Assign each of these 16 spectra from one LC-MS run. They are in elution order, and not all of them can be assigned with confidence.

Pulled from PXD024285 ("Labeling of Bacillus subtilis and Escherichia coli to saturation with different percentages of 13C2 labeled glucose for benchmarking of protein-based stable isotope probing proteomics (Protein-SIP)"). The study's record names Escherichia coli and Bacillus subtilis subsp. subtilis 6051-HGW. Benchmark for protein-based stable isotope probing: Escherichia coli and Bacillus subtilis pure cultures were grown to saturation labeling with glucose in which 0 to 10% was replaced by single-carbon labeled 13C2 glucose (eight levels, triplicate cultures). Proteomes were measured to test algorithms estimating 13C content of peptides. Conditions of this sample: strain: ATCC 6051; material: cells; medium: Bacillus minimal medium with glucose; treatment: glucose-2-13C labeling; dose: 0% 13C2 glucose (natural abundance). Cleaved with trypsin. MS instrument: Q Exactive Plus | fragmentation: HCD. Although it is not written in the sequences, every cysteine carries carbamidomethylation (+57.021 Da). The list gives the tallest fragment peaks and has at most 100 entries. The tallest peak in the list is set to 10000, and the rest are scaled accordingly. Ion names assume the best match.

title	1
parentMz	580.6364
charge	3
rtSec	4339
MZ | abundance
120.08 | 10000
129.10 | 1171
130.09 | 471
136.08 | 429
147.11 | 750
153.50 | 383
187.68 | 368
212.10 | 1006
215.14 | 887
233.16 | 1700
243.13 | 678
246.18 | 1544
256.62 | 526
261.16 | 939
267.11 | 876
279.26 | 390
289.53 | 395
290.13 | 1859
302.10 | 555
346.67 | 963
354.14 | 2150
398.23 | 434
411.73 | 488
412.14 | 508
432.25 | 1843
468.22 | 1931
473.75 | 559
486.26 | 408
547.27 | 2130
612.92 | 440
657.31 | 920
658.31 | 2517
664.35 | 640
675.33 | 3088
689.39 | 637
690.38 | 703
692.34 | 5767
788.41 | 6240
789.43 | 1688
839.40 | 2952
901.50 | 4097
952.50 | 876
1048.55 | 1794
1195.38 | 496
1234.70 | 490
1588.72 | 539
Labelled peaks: immonium F = 120.08, y1-18 = 129.10, y1-17 = 130.09, y1 = 147.11, int(IF-28) = 233.16, y2 = 246.18, int(IF) = 261.16, b2 = 267.11, b5^2+ = 290.13, int(N[+0.9840]GE) = 302.10, b6^2+ = 346.67, b3 = 354.14, y4 = 432.25, y5 = 547.27, y6-18 = 657.31, y6-17 = 658.31, y6 = 675.33, b6 = 692.34, y7 = 788.41, b7 = 839.40, y8 = 901.50, b8 = 952.50, y9 = 1048.55
Candidates, best first: {"HESPQIFIIQN[+0.9840]GEVK": "99%"}
Mods: deamidation on N11
Elemental formula: C78H122N20O25
Error: -0.9 ppm
Protein: Monothiol bacilliredoxin BrxC (brxC, P39914)
Protein positions: 76-90
Taxon: Bacillus subtilis

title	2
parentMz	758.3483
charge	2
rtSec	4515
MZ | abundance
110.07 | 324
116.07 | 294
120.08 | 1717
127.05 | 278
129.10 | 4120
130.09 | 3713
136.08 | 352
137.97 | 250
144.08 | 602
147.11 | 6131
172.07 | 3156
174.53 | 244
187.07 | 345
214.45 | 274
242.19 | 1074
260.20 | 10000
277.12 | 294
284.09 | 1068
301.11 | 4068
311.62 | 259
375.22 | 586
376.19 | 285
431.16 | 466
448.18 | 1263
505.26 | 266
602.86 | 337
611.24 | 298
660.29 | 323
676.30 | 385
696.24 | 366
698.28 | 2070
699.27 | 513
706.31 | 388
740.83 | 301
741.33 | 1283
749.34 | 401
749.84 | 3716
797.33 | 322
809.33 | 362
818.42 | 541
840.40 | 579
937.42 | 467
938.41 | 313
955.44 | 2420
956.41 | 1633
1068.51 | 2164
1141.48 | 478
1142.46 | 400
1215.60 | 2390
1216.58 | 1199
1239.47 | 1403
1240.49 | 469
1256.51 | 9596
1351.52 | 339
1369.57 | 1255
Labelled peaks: immonium F = 120.08, y1-18 = 129.10, y1-17 = 130.09, a2 = 144.08, y1 = 147.11, b2 = 172.07, int(GE) = 187.07, y2-18 = 242.19, y2 = 260.20, int(EF) = 277.12, b3-17 = 284.09, b3 = 301.11, y3 = 375.22, b4-17 = 431.16, b4 = 448.18, b6 = 698.28, p-18^2+ = 749.34, p-17^2+ = 749.84, b7 = 797.33, y7 = 818.42, y8-18 = 937.42, y8-17 = 938.41, y8 = 955.44, y9 = 1068.51, b10 = 1141.48, y10 = 1215.60, b11-17 = 1239.47, b11 = 1256.51, b12 = 1369.57
Candidates, best first: {"NGEFIDVTNEDLK with a sodium ion in place of a proton (+21.982 Da); the site is not settled": "90%"}
Protein: Alkyl hydroperoxide reductase C (ahpC, P80239)
Protein positions: 18-30
Taxon: Bacillus subtilis

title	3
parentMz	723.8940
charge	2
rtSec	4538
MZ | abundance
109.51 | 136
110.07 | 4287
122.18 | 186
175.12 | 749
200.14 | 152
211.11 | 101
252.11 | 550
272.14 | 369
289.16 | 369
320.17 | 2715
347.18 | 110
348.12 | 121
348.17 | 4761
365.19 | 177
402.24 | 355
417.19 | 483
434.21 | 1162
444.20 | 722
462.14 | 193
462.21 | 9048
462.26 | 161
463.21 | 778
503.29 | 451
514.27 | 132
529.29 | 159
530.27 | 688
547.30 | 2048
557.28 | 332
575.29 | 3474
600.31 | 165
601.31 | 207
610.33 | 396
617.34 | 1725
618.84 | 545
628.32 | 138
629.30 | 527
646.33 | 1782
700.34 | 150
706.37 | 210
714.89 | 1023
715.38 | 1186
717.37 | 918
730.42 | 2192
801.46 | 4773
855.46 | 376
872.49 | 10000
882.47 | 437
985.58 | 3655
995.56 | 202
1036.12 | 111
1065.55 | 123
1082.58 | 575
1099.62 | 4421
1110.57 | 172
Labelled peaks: immonium H = 110.07, y1 = 175.12, b2 = 211.11, int(HN) = 252.11, y2-17 = 272.14, y2 = 289.16, a3 = 320.17, b3 = 348.17, int(HNI) = 365.19, y3 = 402.24, a4 = 434.21, b4-18 = 444.20, b4 = 462.21, y4 = 503.29, b10-18^2+ = 514.27, a5 = 547.30, b5-18 = 557.28, b5 = 575.29, y5-17 = 600.31, y11-17^2+ = 610.33, y5 = 617.34, y11^2+ = 618.84, b6-18 = 628.32, b6-17 = 629.30, b6 = 646.33, b7-17 = 700.34, p-18^2+ = 714.89, p-17^2+ = 715.38, b7 = 717.37, y6 = 730.42, y7 = 801.46, y8-17 = 855.46, y8 = 872.49, y9 = 985.58, y10 = 1099.62
Candidates, best first: {"IN[-17.0265]HNIAALNTLNR": "70%"}

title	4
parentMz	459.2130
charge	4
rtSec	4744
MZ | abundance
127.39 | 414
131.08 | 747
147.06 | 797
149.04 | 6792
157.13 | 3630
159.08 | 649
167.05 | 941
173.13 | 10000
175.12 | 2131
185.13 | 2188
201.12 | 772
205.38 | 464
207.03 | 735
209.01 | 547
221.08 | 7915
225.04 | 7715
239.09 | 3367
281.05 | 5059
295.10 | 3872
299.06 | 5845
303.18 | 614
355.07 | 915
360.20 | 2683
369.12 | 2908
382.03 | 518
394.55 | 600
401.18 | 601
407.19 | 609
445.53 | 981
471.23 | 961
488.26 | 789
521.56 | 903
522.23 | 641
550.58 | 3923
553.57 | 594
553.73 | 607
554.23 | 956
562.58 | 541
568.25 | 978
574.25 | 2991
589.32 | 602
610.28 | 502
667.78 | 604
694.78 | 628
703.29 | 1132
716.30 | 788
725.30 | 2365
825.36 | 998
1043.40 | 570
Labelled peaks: none made
Candidates, best first: not identified

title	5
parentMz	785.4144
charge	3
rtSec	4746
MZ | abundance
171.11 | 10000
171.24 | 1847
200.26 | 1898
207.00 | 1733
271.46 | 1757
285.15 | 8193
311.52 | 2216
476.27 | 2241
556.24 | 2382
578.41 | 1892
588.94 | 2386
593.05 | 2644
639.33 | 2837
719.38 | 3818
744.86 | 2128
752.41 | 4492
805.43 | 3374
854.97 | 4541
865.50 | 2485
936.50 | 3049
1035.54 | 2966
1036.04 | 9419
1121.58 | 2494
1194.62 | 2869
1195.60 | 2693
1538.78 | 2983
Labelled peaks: b2 = 171.11, b3 = 285.15, y4 = 476.27, y5 = 639.33, y12^2+ = 719.38, y6 = 752.41, y14^2+ = 805.43, y15^2+ = 854.97, y7 = 865.50, y16^2+ = 936.50, y18^2+ = 1035.54, y10 = 1195.60, y13 = 1538.78
Candidates, best first: {"LGNPTYVATNKN[+0.9840]NTILYSIEK": "35%", "LGNPTYVATN[+0.9840]KNNTILYSIEK": "35%", "LGNPTYVATNKNN[+0.9840]TILYSIEK": "25%"}
Localization is not certain.
Protein: 6-phosphogluconolactonase (pgl, O34499)
Protein positions: 40-60
Taxon: Bacillus subtilis

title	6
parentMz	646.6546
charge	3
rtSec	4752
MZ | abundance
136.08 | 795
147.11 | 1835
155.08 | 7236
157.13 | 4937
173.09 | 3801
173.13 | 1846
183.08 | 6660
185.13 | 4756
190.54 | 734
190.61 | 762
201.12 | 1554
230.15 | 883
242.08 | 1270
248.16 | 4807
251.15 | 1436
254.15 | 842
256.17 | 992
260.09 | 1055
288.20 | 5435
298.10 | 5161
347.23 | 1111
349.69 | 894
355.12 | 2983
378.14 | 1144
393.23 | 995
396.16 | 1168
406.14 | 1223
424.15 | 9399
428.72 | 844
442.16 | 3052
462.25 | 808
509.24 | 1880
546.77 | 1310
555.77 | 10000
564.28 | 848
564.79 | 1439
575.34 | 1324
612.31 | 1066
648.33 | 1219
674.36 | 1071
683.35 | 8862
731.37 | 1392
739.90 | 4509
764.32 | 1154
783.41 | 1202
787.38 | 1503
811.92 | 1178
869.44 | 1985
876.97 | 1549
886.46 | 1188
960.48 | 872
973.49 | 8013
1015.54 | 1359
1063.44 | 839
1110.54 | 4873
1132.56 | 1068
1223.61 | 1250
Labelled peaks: y1 = 147.11, int(IA-28) = 157.13, a2 = 173.09, int(SI-28) = 173.13, b2-18 = 183.08, int(IA) = 185.13, int(SI) = 201.12, y2-18 = 230.15, int(DGS-18) = 242.08, y2 = 248.16, int(LH) = 251.15, int(IAA) = 256.17, int(DGS) = 260.09, b3-18 = 298.10, y3 = 347.23, b4-18 = 355.12, int(AALH) = 393.23, b5-18 = 442.16, y4 = 462.25, y10-18^2+ = 546.77, y10^2+ = 555.77, y5 = 575.34, y11^2+ = 612.31, y13-18^2+ = 674.36, y13^2+ = 683.35, y14-17^2+ = 731.37, y14^2+ = 739.90, y15^2+ = 783.41, y7 = 787.38, y16^2+ = 811.92, y17^2+ = 869.44, y9 = 973.49, y10 = 1110.54, y11 = 1223.61
Candidates, best first: {"EADGSIAALHSVN[-17.0265]DLDVTK": "70%"}

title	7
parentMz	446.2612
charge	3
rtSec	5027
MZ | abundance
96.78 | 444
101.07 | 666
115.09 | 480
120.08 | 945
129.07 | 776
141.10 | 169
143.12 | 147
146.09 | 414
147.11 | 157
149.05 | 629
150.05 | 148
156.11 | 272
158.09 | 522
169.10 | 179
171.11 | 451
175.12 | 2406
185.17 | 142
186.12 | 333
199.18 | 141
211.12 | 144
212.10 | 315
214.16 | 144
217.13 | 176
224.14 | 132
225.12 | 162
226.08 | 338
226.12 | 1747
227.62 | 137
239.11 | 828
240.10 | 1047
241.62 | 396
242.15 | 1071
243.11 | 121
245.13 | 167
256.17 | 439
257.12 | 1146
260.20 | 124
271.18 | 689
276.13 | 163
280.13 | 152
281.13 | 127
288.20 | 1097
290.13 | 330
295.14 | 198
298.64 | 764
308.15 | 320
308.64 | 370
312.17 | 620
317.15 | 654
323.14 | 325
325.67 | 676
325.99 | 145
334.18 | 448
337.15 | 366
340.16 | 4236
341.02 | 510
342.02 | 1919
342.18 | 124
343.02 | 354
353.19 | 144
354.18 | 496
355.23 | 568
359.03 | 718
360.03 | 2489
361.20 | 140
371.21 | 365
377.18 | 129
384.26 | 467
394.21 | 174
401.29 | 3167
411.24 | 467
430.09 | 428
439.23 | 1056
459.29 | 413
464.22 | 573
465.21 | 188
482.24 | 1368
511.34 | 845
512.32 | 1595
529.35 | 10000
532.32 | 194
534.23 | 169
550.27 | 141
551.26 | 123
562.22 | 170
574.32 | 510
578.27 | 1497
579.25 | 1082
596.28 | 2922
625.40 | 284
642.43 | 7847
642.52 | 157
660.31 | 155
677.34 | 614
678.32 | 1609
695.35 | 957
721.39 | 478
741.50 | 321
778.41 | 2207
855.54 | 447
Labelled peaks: a1 = 101.07, y1-17 = 158.09, y1 = 175.12, int(LQ-28) = 214.16, int(QP) = 226.12, b2-18 = 239.11, b2-17 = 240.10, int(LQ) = 242.15, int(QN) = 243.11, b2 = 257.12, y2-17 = 271.18, y2 = 288.20, b3-17 = 337.15, int(PQN) = 340.16, int(QNV) = 342.18, b3 = 354.18, int(LQL) = 355.23, y3-17 = 384.26, y3 = 401.29, int(PQNV) = 439.23, b4-18 = 464.22, b4 = 482.24, y4-18 = 511.34, y4-17 = 512.32, y4 = 529.35, y9-17^2+ = 532.32, b5-18 = 578.27, b5-17 = 579.25, b5 = 596.28, y5-17 = 625.40, y5 = 642.43, b6-18 = 677.34, b6-17 = 678.32, b6 = 695.35, y6 = 741.50, y7 = 855.54
Candidates, best first: {"QQPQNVLQLLR": "99%"}
Mods: none
Elemental formula: C58H101N19O17
Error: -0.4 ppm

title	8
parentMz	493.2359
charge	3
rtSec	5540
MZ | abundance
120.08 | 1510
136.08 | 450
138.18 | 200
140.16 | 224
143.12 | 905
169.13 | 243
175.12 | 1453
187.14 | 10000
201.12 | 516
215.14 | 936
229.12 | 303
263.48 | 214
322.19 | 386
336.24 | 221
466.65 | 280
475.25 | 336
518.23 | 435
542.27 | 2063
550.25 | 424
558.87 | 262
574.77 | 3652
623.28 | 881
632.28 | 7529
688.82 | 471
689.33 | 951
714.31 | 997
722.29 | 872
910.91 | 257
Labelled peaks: immonium F = 120.08, immonium Y = 136.08, y1 = 175.12, a2 = 187.14, int(LD-28) = 201.12, b2 = 215.14, int(LD) = 229.12, y2 = 322.19, y9^2+ = 518.23, y4 = 542.27, y10^2+ = 574.77, y11-18^2+ = 623.28, y11^2+ = 632.28, y12^2+ = 688.82, y6 = 714.31
Candidates, best first: {"TLDLAIDGDGYFR and a sodium ion in place of a proton (+21.982 Da), position not fixed by the fragments": "90%"}
Protein: Flagellar basal-body rod protein FlgG (flgG, P23446)
Protein positions: 91-103
Taxon: Bacillus subtilis

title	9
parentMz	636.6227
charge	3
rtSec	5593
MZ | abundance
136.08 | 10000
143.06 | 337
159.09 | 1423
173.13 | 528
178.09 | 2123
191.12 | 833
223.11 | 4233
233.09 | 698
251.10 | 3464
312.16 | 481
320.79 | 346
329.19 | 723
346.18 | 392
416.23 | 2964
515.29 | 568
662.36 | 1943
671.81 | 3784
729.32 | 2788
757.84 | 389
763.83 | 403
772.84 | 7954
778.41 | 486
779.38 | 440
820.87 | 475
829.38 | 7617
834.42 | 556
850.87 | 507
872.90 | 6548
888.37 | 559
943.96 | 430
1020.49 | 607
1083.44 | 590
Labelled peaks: immonium Y = 136.08, immonium W = 159.09, a2 = 223.11, b2-18 = 233.09, b2 = 251.10, y3 = 329.19, b3-18 = 346.18, y4 = 416.23, y5 = 515.29, y6 = 662.36, y13^2+ = 729.32, y14^2+ = 772.84, y15-17^2+ = 820.87, y15^2+ = 829.38, y16^2+ = 872.90, b8 = 888.37, y9 = 1020.49
Candidates, best first: {"YSISDTAQWGDFVSGPR with a sodium ion in place of a proton (+21.982 Da); the site is not settled": "90%"}
Protein: Ketol-acid reductoisomerase (NADP(+)) (ilvC, P37253)
Protein positions: 248-264
Taxon: Bacillus subtilis

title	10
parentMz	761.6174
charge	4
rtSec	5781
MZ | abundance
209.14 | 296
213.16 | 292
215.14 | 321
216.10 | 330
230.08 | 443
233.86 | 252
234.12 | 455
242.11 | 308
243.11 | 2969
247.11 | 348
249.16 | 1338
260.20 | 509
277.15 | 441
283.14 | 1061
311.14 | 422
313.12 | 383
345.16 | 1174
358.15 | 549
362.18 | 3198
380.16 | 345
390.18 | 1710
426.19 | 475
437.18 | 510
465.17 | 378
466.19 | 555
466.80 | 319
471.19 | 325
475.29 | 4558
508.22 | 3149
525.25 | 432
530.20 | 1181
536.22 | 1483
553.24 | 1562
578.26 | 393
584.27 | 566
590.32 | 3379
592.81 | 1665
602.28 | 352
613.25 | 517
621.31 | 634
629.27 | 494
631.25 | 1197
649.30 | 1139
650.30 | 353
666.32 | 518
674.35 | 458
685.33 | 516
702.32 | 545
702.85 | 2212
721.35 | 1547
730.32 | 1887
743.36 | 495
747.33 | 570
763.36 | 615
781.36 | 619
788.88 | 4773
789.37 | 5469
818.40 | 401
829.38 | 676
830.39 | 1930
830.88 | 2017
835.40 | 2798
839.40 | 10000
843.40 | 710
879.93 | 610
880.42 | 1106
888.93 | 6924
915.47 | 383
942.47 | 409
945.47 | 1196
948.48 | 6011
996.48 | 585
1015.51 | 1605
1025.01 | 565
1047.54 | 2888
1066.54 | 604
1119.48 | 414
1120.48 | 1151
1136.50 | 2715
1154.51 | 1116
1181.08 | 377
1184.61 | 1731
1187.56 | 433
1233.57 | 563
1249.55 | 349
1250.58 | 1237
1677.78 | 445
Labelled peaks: int(LV) = 213.16, int(TL) = 215.14, int(NT) = 216.10, int(DN) = 230.08, b3 = 243.11, int(YL-28) = 249.16, y2 = 260.20, int(YL) = 277.15, int(FY-28) = 283.14, int(FY) = 311.14, int(GYH) = 358.15, a4 = 362.18, b4 = 390.18, y5 = 475.29, a5 = 525.25, b5-17 = 536.22, b5 = 553.24, y6 = 590.32, y11^2+ = 592.81, b6-17 = 649.30, b6 = 666.32, y12^2+ = 674.35, y13^2+ = 702.85, y7 = 721.35, b7 = 781.36, y15^2+ = 788.88, y15^2+ isotope = 789.37, y16-18^2+ = 830.39, y16-17^2+ = 830.88, y8 = 835.40, y16^2+ = 839.40, y17-18^2+ = 879.93, y17-17^2+ = 880.42, y17^2+ = 888.93, y18^2+ = 945.47, y9 = 948.48, y20-18^2+ = 1015.51, y10 = 1047.54, y21-17^2+ = 1066.54, b11-18 = 1136.50, b11 = 1154.51, y11 = 1184.61, b12-17 = 1250.58, y16 = 1677.78
Candidates, best first: {"AGNFYLDNTGTLVTGDGYHVLNMN[+0.9840]GGTIK": "99%"}
Mods: deamidation on N24
Elemental formula: C133H203N35O45S
Error: +0.4 ppm
Protein: Flagellar basal-body rod protein FlgG (flgG, P23446)
Protein positions: 115-143
Taxon: Bacillus subtilis

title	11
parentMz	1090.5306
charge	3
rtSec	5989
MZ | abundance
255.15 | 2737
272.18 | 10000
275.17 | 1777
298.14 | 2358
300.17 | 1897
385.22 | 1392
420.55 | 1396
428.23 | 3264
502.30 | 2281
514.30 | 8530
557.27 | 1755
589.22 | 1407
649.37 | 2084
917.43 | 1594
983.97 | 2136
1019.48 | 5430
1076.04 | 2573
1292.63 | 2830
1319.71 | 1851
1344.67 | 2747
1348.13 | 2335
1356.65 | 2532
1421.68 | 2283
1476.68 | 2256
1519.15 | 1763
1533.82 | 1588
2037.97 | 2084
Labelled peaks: a2 = 272.18, y2 = 275.17, b2 = 300.17, y3-18 = 385.22, b3 = 428.23, y4 = 502.30, b4 = 557.27, y5 = 649.37, y17^2+ = 983.97, y18^2+ = 1019.48, y19^2+ = 1076.04, y23^2+ = 1292.63, y12 = 1319.71, y24-17^2+ = 1348.13, y24^2+ = 1356.65, y26-17^2+ = 1476.68, y18 = 2037.97
Candidates, best first: {"WLQEQGYNVIACCLDVGEGKDLAFVQQK as its M+1 isotope": "90%"}
Mods: only the fixed ones
Elemental formula: C144H222N38O45S2
Protein: Argininosuccinate synthase (argG, O34347)
Protein positions: 23-50
Taxon: Bacillus subtilis

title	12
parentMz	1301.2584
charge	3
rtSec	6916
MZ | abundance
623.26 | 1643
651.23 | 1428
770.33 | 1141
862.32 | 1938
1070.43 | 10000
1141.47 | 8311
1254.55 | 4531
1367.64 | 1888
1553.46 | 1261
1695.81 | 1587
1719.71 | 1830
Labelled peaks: y6 = 623.26, b6 = 651.23, y7 = 770.33, b8 = 862.32, y10 = 1070.43, y11 = 1141.47, y12 = 1254.55, y13 = 1367.64, y17 = 1695.81, b15 = 1719.71
Candidates, best first: {"YDAN[+0.9840]GEPNPEFELNQPVYQGASILIAGENFGCGSSR": "80%"}

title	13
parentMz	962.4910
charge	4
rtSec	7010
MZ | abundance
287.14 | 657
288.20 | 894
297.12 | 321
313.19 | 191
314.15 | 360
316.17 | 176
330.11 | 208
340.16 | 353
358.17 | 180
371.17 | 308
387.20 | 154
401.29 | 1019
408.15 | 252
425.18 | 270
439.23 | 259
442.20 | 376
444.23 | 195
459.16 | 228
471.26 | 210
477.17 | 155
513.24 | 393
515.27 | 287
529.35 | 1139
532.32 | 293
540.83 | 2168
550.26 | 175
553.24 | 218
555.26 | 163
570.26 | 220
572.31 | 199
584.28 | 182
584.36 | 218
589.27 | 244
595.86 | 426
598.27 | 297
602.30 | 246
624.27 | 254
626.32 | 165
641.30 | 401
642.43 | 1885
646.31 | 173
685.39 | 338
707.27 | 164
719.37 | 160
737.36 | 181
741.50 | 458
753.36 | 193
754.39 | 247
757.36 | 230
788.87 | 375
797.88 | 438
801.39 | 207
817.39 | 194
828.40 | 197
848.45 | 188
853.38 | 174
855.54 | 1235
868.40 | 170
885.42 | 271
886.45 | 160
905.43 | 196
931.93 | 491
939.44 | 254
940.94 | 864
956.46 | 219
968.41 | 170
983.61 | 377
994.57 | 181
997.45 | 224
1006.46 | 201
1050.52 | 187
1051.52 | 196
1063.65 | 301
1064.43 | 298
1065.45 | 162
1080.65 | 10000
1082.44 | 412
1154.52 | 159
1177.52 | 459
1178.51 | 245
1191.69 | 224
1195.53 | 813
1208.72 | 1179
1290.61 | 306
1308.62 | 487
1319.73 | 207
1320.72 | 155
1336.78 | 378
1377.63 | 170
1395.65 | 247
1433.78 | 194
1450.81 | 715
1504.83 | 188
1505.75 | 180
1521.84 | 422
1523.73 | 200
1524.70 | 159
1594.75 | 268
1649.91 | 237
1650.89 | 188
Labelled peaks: int(SQA) = 287.14, y2 = 288.20, int(LAQ) = 313.19, int(QAN) = 314.15, int(AML) = 316.17, int(PQN) = 340.16, int(ASQA) = 358.17, int(NQQ) = 371.17, int(AMLA) = 387.20, y3 = 401.29, int(PQNV) = 439.23, int(QANQ) = 442.20, int(QAML) = 444.23, y4 = 529.35, y9-17^2+ = 532.32, y9^2+ = 540.83, y5 = 642.43, y6 = 741.50, y7 = 855.54, y8 = 983.61, y9 = 1080.65, b21-17^2+ = 1154.52, b10-18 = 1178.51, y10-17 = 1191.69, y10 = 1208.72, y11-17 = 1319.73, y11 = 1336.78, y12-17 = 1433.78, y12 = 1450.81, y13-17 = 1504.83, y13 = 1521.84, b13 = 1524.70, y14 = 1649.91
Candidates, best first: {"EM[+15.9949]SDFTKNNILSQASQAMLAQANQQPQNVLQLLR as its M+1 isotope": "80%", "EMSDFTKNNILSQASQAM[+15.9949]LAQANQQPQNVLQLLR as its M+1 isotope": "10%"}
Localization is not certain.
Protein: Flagellin (hag, A0A0C3LSR1)
Protein positions: 240-273
Taxon: Bacillus subtilis

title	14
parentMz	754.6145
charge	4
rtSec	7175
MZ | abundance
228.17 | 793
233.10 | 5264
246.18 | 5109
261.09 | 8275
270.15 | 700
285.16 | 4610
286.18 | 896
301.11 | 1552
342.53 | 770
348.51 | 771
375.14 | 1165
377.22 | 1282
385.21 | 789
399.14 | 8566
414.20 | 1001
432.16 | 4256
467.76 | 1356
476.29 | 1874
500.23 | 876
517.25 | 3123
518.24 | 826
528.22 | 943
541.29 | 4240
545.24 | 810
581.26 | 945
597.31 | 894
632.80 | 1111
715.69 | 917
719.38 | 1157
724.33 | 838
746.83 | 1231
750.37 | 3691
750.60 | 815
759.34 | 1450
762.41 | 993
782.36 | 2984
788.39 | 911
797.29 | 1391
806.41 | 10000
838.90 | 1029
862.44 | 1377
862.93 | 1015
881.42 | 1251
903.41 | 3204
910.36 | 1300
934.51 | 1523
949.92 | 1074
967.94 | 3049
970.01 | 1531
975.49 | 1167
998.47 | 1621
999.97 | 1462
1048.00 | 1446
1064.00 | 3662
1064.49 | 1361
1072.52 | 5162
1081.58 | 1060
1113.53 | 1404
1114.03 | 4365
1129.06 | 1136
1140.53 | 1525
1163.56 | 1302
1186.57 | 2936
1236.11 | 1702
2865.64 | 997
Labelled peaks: y2-18 = 228.17, a2 = 233.10, y2 = 246.18, b2 = 261.09, int(PAT) = 270.15, int(NGI) = 285.16, int(ATL) = 286.18, int(ENG) = 301.11, b3 = 375.14, y3 = 377.22, int(GIVD) = 385.21, int(ENGI) = 414.20, b4 = 432.16, y8^2+ = 467.76, y4 = 476.29, a5 = 517.25, b5-17 = 528.22, y9^2+ = 541.29, b5 = 545.24, y10-17^2+ = 597.31, y6 = 719.38, p-17^4+ = 750.37, b7 = 759.34, y13^2+ = 762.41, y7-18 = 788.39, y7 = 806.41, y15^2+ = 881.42, y8 = 934.51, y19-17^2+ = 1064.00, y19^2+ = 1072.52, y9 = 1081.58, y20^2+ = 1129.06, b21-17^2+ = 1140.53, y21^2+ = 1186.57, y22^2+ = 1236.11
Candidates, best first: {"MENGIVDLPATLAEALEEFKSNEVMVK, carrying a calcium ion in place of two protons (+37.947 Da) at an undetermined site": "90%"}
Protein: Glutamine synthetase (glnA, P12425)
Protein positions: 381-407
Taxon: Bacillus subtilis

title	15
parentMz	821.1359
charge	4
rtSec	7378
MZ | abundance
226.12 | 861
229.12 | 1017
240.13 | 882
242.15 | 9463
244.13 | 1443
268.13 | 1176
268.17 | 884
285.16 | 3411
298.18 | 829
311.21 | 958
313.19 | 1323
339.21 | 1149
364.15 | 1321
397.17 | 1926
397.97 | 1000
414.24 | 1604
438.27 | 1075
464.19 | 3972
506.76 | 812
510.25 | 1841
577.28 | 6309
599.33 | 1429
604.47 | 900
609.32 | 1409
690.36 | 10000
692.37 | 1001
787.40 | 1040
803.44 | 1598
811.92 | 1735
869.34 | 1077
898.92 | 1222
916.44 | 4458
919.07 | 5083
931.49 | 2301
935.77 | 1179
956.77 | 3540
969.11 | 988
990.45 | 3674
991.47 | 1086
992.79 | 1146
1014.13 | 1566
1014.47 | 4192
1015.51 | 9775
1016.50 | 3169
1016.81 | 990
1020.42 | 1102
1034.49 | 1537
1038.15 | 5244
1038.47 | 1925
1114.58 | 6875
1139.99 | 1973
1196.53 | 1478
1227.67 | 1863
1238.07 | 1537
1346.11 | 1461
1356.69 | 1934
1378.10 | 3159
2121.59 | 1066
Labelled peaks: int(AAT-18) = 226.12, b3 = 242.15, int(AAT) = 244.13, b4 = 313.19, int(SEF) = 364.15, b5 = 414.24, y3 = 464.19, y4 = 577.28, y5 = 690.36, y6 = 803.44, y7 = 931.49, y17-18^2+ = 1038.47, y19^2+ = 1139.99, y20^2+ = 1196.53, y23-64^2+ = 1346.11, y23^2+ = 1378.10
Candidates, best first: {"GLAATISEFINAAEYIM[+15.9949]SQGNDQIILCER with a potassium ion in place of a proton (+37.956 Da) (unlocalised)": "40%"}

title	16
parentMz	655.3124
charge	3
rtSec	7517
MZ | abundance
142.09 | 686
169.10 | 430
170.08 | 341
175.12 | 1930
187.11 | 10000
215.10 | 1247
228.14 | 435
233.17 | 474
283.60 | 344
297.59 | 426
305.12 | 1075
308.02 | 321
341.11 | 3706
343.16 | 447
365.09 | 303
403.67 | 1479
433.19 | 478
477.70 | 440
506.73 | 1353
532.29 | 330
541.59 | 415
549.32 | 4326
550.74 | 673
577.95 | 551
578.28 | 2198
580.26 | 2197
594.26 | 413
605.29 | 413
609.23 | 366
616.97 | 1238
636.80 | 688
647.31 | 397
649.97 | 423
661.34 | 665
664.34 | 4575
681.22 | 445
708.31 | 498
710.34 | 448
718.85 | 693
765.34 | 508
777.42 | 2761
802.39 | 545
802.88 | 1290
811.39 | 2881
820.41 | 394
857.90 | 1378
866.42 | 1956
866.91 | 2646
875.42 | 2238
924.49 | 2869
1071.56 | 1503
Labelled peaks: y1 = 175.12, a2 = 187.11, b2 = 215.10, int(VQ) = 228.14, b3 = 343.16, y4-17 = 532.29, y4 = 549.32, y15^3+ = 616.97, y5-17 = 647.31, y5 = 664.34, b6 = 681.22, y11-17^2+ = 710.34, y11^2+ = 718.85, y6 = 777.42, y13-18^2+ = 802.39, y13-17^2+ = 802.88, y13^2+ = 811.39, y14-18^2+ = 866.42, y14-17^2+ = 866.91, y14^2+ = 875.42, y7 = 924.49, y8 = 1071.56
Candidates, best first: {"DVQGQDVLFFIDNIFR with a calcium ion in place of two protons (+37.947 Da) (unlocalised)": "90%"}
Protein: ATP synthase subunit beta (atpD, P37809)
Protein positions: 241-256
Taxon: Bacillus subtilis